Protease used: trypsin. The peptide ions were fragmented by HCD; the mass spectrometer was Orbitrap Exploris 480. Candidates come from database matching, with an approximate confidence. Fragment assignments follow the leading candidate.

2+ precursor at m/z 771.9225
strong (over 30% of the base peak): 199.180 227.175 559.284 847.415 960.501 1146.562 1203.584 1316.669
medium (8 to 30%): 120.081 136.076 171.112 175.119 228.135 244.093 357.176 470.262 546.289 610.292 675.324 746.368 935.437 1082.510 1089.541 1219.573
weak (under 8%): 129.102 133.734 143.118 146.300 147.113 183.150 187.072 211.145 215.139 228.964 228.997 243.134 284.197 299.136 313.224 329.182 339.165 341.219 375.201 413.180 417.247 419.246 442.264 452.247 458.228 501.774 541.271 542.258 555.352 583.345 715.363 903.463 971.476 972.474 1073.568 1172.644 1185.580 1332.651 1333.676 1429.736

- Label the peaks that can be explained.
  143.118 internal LG-28 | 171.112 internal LG | 175.119 y1 | 187.072 internal GE | 199.180 a2 | 215.139 internal IT | 227.175 b2 | 228.135 internal LGG | 243.134 internal EI | 244.093 internal GGE | 284.197 internal LLG | 341.219 internal LLGG | 357.176 internal LGGE | 417.247 y3 | 546.289 y4 | 555.352 a6 | 583.345 b6 | 675.324 y5 | 746.368 y6 | 847.415 y7 | 960.501 y8 | 1089.541 y9 | 1146.562 y10 | 1185.580 y11-18 | 1203.584 y11 | 1316.669 y12

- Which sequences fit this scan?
  LLLGGEITAEELER
Assignment confidence: firm, 99%
Close rivals: none found

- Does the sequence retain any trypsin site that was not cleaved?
  No site was missed.